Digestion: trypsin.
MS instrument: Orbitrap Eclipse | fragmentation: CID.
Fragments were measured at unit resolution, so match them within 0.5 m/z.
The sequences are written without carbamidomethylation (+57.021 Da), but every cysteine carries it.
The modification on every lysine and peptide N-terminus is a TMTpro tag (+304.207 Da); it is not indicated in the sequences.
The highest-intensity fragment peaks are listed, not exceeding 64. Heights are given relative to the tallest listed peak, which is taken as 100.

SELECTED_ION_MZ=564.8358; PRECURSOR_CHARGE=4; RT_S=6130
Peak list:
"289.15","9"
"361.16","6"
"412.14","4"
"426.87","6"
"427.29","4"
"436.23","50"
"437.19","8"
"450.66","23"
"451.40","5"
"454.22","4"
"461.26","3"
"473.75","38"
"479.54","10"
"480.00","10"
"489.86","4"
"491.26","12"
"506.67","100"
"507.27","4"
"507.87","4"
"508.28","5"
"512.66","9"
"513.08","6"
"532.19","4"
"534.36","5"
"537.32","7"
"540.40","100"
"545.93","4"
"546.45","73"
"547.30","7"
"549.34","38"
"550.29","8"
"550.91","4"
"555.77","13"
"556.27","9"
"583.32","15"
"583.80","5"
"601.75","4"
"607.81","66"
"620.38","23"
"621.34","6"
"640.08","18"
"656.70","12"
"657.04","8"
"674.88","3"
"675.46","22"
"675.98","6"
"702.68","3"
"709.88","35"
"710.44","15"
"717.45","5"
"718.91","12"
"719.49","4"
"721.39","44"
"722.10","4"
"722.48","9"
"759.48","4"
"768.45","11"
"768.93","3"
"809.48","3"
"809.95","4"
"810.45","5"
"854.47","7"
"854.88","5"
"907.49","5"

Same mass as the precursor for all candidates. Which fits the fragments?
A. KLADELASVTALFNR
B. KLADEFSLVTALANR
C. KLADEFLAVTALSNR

A, peptide KLADELASVTALFNR. b and y ions matched: 17 for A, 6 for B and 5 for C.

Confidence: very high, 99%
Marked peaks:
289.15	y2
436.23	y3
437.19	y3 13C
454.22	y8^2
489.86	y9^2
546.45	y10^2
549.34	y4
550.29	y4 13C
583.32	b5^2
620.38	y5
621.34	y5 13C
640.08	b6^2
675.46	b7^2
709.88	b8-H2O^2
718.91	b8^2
721.39	y6
768.45	b9^2
854.47	b11^2
907.49	y8